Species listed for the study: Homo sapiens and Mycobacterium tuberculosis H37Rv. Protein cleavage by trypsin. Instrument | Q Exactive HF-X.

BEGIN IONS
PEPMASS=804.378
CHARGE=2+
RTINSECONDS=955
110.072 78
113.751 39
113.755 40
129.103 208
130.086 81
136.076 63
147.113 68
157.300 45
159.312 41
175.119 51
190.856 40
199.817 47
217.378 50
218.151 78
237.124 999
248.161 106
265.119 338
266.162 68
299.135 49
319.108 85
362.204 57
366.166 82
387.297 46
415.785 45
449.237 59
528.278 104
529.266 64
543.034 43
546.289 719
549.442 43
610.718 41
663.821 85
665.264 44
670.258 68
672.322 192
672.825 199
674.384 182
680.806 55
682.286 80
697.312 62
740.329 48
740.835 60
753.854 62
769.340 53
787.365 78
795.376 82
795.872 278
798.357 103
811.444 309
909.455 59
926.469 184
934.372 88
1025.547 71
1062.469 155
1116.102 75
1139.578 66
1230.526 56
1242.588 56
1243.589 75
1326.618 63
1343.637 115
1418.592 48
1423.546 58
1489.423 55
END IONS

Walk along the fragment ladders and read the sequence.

Since the precursor at m/z 804.378 has charge 2+, its neutral mass is 1606.741 Da.

y ions in order from the C-terminus, measured from water plus a proton (19.018):
y1 147.113: +128.095 = K
y2 248.161: +101.048 = T
y3 362.204: +114.043 = N
y4 449.237: +87.033 = S
y5 546.289: +97.052 = P
y6 674.384: +128.095 = K
y7 811.444: +137.060 = H
y8 926.469: +115.025 = D
y9 1025.547: +99.078 = V
y10 1139.578: +114.031 = N
y11 1242.588: +103.010 = C
y12 1343.637: +101.049 = T
From the final y ion to the whole peptide (MH+): 264.11 = a gap that fits T + Y (order open)

b ladder, read from the N-terminal end, beginning with a proton (1.007):
b2 265.119: +264.112 = a gap that fits T + Y (order open)
b3 366.166: +101.047 = T
b(n) 682.286: +316.120 = a gap that fits C(+57.02) + R (order open)
b(n) 934.372: +252.086 = a gap that fits D + H (order open)
b(n) 1062.469: +128.097 = K

Partial sequence: {264.112}TCNVDHKPSNTK.

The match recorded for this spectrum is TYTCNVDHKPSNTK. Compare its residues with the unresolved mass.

- TY: calculated 264.111, observed 264.112
Whole peptide: calculated 1606.741 Da, measured 1606.741.

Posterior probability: 99%
Peak annotations: 110.07: immonium H, 129.10: y1-H2O, 130.09: y1-NH3, 136.08: immonium Y, 147.11: y1, 237.12: a2, 248.16: y2, 265.12: b2, 266.16: int HK, 299.14: int PSN, 319.11: int TCN, 362.20: y3, 366.17: b3, 449.24: y4, 528.28: y5-H2O, 529.27: y5-NH3, 546.29: y5, 665.26: b6-NH3, 672.32: y12++, 672.83: y12++ isotope, 674.38: y6, 680.81: b12++, 682.29: b6, 753.85: y13++, 795.38: precursor-H2O++, 795.87: precursor-NH3++, 811.44: y7, 926.47: y8, 934.37: b8, 1025.55: y9, 1062.47: b9, 1139.58: y10, 1242.59: y11, 1243.59: y11 isotope, 1326.62: y12-NH3, 1343.64: y12